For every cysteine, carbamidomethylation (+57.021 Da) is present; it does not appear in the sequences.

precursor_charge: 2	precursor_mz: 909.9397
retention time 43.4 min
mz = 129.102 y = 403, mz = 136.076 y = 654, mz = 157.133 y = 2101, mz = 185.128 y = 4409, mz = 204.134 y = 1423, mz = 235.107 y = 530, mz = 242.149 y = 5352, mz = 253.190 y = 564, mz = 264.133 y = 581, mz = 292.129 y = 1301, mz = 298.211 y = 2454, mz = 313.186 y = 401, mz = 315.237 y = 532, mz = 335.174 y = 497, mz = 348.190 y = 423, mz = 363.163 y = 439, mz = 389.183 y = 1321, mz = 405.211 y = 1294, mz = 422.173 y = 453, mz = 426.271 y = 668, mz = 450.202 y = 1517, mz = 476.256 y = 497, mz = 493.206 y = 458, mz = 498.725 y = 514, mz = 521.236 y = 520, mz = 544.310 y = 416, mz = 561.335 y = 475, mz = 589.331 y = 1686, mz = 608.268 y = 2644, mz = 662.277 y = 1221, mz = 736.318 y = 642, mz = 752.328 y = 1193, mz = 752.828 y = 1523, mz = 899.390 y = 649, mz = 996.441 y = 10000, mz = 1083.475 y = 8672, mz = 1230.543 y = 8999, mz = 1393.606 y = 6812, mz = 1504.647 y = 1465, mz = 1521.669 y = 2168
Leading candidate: ALIQYFSPYQSADMGK, secure, 99%
Elemental formula: C83H123N19O25S
Calculated mass: 1817.8658 Da
Share of listed intensity explained: 95%
Bond coverage: 13 of 15
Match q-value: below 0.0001
Species: Nezara viridula
Order taken from the database: A1-L2, G15-K16
Annotation: 129.10 y1-H2O; 136.08 imm Y; 157.13 a2; 185.13 b2; 204.13 y2; 235.11 internal FS; 242.15 internal IQ; 264.13 internal QY-CO; 292.13 internal QY; 298.21 b3; 335.17 y3; 389.18 internal PYQ; 405.21 internal IQY; 426.27 b4; 450.20 y4; 498.73 y9^2; 521.24 y5; 561.34 a5; 589.33 b5; 608.27 y6; 662.28 internal PYQSAD; 736.32 y7; 752.33 y13-H2O^2; 752.83 y13-NH3^2; 899.39 y8; 996.44 y9; 1083.48 y10; 1230.54 y11; 1393.61 y12; 1504.65 y13-NH3; 1521.67 y13

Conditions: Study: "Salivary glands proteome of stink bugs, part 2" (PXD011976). Organism: Nezara viridula. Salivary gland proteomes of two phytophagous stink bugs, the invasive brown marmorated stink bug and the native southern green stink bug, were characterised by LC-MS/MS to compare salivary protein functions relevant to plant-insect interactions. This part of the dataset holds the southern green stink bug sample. Proteins were subjected to digestion with trypsin. Recorded on Q Exactive Plus.